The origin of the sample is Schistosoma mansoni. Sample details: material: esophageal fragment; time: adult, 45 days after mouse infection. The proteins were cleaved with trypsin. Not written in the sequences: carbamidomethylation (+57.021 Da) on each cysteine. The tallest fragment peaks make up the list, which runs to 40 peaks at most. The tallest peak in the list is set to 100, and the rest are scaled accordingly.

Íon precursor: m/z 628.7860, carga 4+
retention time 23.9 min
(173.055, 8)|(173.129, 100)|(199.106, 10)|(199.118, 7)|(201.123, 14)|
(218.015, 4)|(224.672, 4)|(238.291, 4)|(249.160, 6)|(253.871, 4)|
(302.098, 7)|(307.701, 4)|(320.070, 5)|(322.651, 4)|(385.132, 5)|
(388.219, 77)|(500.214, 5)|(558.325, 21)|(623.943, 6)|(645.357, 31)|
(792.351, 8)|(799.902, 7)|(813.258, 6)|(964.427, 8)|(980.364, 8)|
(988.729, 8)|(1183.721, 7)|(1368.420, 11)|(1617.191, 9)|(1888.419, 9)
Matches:
1. TVDGETTTTSSHSSSSSNTSGLPGSK | possible
Fragment assignments:
m/z 388.219: y4
m/z 558.325: y6
m/z 645.357: y7
m/z 201.123: b2
m/z 173.129: a2
m/z 173.055: internal DG
m/z 302.098: internal DGE